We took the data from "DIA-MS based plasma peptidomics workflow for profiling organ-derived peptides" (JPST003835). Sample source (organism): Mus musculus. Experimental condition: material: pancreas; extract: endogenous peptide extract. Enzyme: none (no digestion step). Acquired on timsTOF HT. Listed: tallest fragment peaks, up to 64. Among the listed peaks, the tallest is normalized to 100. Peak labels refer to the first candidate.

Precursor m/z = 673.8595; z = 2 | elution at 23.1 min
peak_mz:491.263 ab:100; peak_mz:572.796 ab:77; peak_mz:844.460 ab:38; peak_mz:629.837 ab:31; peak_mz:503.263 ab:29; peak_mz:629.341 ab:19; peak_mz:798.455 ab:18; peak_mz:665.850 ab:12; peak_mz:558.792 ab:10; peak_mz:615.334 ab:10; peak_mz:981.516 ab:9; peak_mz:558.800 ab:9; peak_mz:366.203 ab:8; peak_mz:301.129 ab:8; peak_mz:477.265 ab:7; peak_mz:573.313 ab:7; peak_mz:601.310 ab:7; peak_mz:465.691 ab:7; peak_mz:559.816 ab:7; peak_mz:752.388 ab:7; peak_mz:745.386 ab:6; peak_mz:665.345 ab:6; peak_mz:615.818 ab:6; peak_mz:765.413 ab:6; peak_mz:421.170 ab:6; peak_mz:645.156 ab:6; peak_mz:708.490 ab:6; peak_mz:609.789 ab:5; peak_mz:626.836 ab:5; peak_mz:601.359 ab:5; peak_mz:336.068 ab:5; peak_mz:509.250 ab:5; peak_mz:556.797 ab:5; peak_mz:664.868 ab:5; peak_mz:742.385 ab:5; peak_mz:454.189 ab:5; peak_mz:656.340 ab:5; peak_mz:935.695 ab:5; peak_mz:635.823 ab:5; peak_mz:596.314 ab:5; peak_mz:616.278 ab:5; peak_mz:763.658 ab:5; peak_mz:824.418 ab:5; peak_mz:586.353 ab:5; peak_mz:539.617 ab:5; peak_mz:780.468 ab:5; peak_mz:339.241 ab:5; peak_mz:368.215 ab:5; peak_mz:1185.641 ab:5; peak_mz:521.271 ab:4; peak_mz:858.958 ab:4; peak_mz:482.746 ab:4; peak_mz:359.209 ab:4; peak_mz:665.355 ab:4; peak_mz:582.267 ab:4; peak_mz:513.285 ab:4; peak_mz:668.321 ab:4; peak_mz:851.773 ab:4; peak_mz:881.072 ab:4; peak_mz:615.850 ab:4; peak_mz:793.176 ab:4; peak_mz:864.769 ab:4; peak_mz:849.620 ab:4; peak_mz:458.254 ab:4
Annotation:
- 366.20: y3 +YLA
- 503.26: y4 +H
- 798.46: y7 +PVV
- 745.39: b6
- 844.46: b7 +V
- 981.52: b8 +H
- 491.26: b8++
- 572.80: b9++ +Y
- 629.34: b10++ +L
- 482.75: b8-NH3++
- 665.35: p-NH3++
- 301.13: internal HY
- 421.17: internal QEY
- 513.29: internal VHYL
Call: KQEYPVVHYLA, probability 0.99
Source protein: Bile salt-activated lipase (Cel, Q64285)
Protein positions: 296-306
Measured neutral mass: 1345.704 Da
Order not shown by the fragments: K1-Y4, P5-V6